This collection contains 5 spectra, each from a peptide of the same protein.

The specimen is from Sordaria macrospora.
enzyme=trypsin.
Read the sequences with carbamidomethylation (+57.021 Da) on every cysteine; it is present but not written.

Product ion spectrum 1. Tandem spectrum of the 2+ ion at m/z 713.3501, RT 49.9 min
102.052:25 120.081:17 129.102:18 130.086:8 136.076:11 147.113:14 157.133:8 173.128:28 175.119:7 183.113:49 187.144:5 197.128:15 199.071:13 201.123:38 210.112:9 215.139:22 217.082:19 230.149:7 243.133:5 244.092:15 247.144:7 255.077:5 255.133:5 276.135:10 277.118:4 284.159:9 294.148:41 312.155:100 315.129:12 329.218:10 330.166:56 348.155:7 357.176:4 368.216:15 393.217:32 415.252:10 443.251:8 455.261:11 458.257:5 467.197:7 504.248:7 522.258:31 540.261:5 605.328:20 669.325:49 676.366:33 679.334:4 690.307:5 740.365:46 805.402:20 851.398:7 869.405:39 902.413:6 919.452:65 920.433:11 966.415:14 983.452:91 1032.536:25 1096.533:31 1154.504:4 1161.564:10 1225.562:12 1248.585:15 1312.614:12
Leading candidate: LSEINEAFEVM[+15.9949]K
Match confidence: 99%
Ions assigned:
m/z 120.081: Imm-F
m/z 129.102: y_1-H2O
m/z 130.086: y_1-NH3
m/z 147.113: y_1
m/z 173.128: a_2
m/z 183.113: b_2-H2O
m/z 199.071: internal SE-H2O
m/z 201.123: b_2
m/z 215.139: internal EI-CO
m/z 217.082: internal SE
m/z 230.149: y_2-CH4SO
m/z 243.133: internal EI
m/z 244.092: internal NE
m/z 276.135: y_2-H2O
m/z 277.118: y_2-NH3
m/z 294.148: y_2
m/z 312.155: b_3-H2O
m/z 315.129: internal NEA
m/z 329.218: y_3-CH4SO
m/z 330.166: b_3
m/z 348.155: internal EAF
m/z 357.176: internal EIN
m/z 393.217: y_3
m/z 415.252: a_4
m/z 443.251: b_4
m/z 458.257: y_4-CH4SO
m/z 504.248: y_4-H2O
m/z 522.258: y_4
m/z 540.261: b_5-NH3
m/z 605.328: y_5-CH4SO
m/z 669.325: y_5
m/z 676.366: y_6-CH4SO
m/z 740.365: y_6
m/z 851.398: y_7-H2O
m/z 869.405: y_7
m/z 919.452: y_8-CH4SO
m/z 966.415: y_8-NH3
m/z 983.452: y_8
m/z 1032.536: y_9-CH4SO
m/z 1096.533: y_9
m/z 1312.614: y_11

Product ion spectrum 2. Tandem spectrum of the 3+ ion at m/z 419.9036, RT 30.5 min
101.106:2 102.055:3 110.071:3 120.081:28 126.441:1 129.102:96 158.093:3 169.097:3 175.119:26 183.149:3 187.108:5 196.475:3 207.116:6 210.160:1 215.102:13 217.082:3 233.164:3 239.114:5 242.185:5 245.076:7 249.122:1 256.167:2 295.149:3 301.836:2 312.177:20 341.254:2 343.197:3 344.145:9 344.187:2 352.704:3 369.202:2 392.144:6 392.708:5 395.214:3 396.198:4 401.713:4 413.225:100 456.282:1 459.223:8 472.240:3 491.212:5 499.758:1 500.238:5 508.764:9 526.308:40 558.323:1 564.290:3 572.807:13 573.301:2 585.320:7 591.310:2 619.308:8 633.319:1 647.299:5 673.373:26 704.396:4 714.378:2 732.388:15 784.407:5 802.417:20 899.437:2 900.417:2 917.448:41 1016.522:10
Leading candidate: IKVDEFITHR
Match confidence: 99%
Ions assigned:
m/z 101.106: Imm-K
m/z 102.055: Imm-E
m/z 110.071: Imm-H
m/z 120.081: Imm-F
m/z 158.093: y_1-NH3
m/z 175.119: y_1
m/z 187.108: internal VD-CO
m/z 207.116: y_3++
m/z 215.102: internal VD
m/z 217.082: internal DE-CO
m/z 239.114: internal TH
m/z 242.185: b_2
m/z 245.076: internal DE
m/z 295.149: y_2-NH3
m/z 312.177: y_2
m/z 341.254: b_3
m/z 343.197: internal KVD
m/z 344.145: internal VDE
m/z 392.144: internal DEF
m/z 392.708: y_6-H2O++
m/z 395.214: y_3-H2O
m/z 396.198: y_3-NH3
m/z 401.713: y_6++
m/z 413.225: y_3
m/z 456.282: b_4
m/z 459.223: y_7++
m/z 472.240: internal KVDE
m/z 491.212: internal VDEF
m/z 499.758: y_8-H2O++
m/z 508.764: y_8++
m/z 526.308: y_4
m/z 564.290: y_9-NH3++
m/z 572.807: y_9++
m/z 585.320: b_5
m/z 673.373: y_5
m/z 704.396: a_6
m/z 714.378: b_6-H2O
m/z 732.388: b_6
m/z 784.407: y_6-H2O
m/z 802.417: y_6
m/z 899.437: y_7-H2O
m/z 900.417: y_7-NH3
m/z 917.448: y_7
m/z 1016.522: y_8

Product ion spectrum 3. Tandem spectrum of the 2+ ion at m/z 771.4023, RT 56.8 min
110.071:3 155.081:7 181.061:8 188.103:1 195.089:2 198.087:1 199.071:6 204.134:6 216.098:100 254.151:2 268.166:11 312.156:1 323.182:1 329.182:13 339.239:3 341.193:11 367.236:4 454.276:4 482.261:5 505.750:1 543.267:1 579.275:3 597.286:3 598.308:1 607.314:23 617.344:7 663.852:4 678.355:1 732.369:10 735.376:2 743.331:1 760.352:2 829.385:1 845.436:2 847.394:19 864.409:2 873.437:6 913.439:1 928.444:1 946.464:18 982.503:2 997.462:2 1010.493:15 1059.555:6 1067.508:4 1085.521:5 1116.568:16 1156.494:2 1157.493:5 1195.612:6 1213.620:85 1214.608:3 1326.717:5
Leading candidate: SQLPGLVDDYLHGK
Match confidence: 99%
Ions assigned:
m/z 110.071: Imm-H
m/z 155.081: internal PG
m/z 188.103: a_2
m/z 195.089: internal HG
m/z 198.087: b_2-H2O
m/z 199.071: b_2-NH3
m/z 204.134: y_2
m/z 216.098: b_2
m/z 268.166: internal LPG
m/z 312.156: b_3-NH3
m/z 323.182: y_3-H2O
m/z 329.182: b_3
m/z 341.193: y_3
m/z 367.236: internal PGLV
m/z 454.276: y_4
m/z 482.261: internal PGLVD
m/z 597.286: internal PGLVDD
m/z 598.308: y_11-H2O++
m/z 607.314: y_11++
m/z 617.344: y_5
m/z 663.852: y_12++
m/z 732.369: y_6
m/z 829.385: y_7-H2O
m/z 847.394: y_7
m/z 928.444: y_8-H2O
m/z 946.464: y_8
m/z 1059.555: y_9
m/z 1116.568: y_10
m/z 1195.612: y_11-H2O
m/z 1213.620: y_11
m/z 1326.717: y_12

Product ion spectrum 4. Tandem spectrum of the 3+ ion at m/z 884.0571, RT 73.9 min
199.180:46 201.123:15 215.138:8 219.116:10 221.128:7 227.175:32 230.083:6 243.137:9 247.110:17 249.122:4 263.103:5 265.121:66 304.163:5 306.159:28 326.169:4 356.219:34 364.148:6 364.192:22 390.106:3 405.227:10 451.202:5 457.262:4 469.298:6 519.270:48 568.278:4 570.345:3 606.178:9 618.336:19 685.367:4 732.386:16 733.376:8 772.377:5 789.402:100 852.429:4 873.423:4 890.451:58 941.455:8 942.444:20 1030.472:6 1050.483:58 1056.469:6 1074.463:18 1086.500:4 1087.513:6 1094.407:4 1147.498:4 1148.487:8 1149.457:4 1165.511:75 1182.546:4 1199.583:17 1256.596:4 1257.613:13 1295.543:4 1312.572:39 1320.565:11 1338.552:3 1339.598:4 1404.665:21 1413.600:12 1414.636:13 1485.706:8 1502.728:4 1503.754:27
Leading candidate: LIELTDGGCDYTFDCTGNVNVMR
Match confidence: 99%
Ions assigned:
m/z 199.180: a_2
m/z 215.138: internal LT
m/z 221.128: internal TF-CO
m/z 227.175: b_2
m/z 249.122: internal TF
m/z 263.103: internal FD
m/z 306.159: y_2
m/z 356.219: b_3
m/z 364.148: internal TFD
m/z 390.106: internal DGGC
m/z 405.227: y_3
m/z 457.262: internal IELT
m/z 469.298: b_4
m/z 519.270: y_4
m/z 570.345: b_5
m/z 618.336: y_5
m/z 685.367: b_6
m/z 732.386: y_6
m/z 772.377: y_7-NH3
m/z 789.402: y_7
m/z 873.423: y_8-NH3
m/z 890.451: y_8
m/z 941.455: b_9-H2O
m/z 1050.483: y_9
m/z 1056.469: b_10-H2O
m/z 1074.463: b_10
m/z 1147.498: y_10-H2O
m/z 1148.487: y_10-NH3
m/z 1165.511: y_10
m/z 1295.543: y_11-NH3
m/z 1312.572: y_11
m/z 1320.565: b_12-H2O
m/z 1413.600: y_12

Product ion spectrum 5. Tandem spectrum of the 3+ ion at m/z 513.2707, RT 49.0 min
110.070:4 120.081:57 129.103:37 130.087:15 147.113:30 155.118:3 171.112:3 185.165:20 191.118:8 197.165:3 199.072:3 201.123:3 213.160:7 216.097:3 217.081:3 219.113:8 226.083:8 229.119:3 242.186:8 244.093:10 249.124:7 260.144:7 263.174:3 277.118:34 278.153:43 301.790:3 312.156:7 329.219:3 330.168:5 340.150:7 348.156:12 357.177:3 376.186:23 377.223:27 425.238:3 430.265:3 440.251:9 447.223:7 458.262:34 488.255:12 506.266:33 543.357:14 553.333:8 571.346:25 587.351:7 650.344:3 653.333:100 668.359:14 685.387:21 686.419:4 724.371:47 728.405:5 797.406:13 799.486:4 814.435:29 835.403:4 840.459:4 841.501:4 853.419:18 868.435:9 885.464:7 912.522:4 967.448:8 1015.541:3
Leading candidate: KLSEINEAFEVMK
Match confidence: 99%
Ions assigned:
m/z 120.081: Imm-F
m/z 129.103: y_1-H2O
m/z 130.087: y_1-NH3
m/z 147.113: y_1
m/z 191.118: internal AF-CO
m/z 199.072: internal SE-H2O
m/z 201.123: internal LS
m/z 216.097: internal NE-CO
m/z 217.081: internal SE
m/z 219.113: internal AF
m/z 226.083: internal NE-H2O
m/z 229.119: internal EV
m/z 242.186: b_2
m/z 244.093: internal NE
m/z 249.124: internal FE-CO
m/z 260.144: y_2-H2O
m/z 277.118: internal FE
m/z 278.153: y_2
m/z 312.156: internal LSE-H2O
m/z 329.219: b_3
m/z 330.168: internal LSE
m/z 348.156: internal EAF
m/z 357.177: internal EIN
m/z 376.186: internal FEV
m/z 377.223: y_3
m/z 430.265: a_4
m/z 440.251: b_4-H2O
m/z 447.223: internal AFEV
m/z 458.262: b_4
m/z 488.255: y_4-H2O
m/z 506.266: y_4
m/z 553.333: b_5-H2O
m/z 571.346: b_5
m/z 653.333: y_5
m/z 668.359: b_6-NH3
m/z 685.387: b_6
m/z 724.371: y_6
m/z 797.406: b_7-NH3
m/z 814.435: b_7
m/z 835.403: y_7-H2O
m/z 853.419: y_7
m/z 868.435: b_8-NH3
m/z 885.464: b_8
m/z 967.448: y_8

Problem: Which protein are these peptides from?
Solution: S-(hydroxymethyl)glutathione dehydrogenase (SMACR_06557, A0A8S8ZYN4).

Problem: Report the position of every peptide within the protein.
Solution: LIELTDGGCDYTFDCTGNVNVMR (259-281), SQLPGLVDDYLHGK (331-344), IKVDEFITHR (345-354), KLSEINEAFEVMK (356-368), LSEINEAFEVMK (357-368).

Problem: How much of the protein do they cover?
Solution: 16% (60 of 381 residues).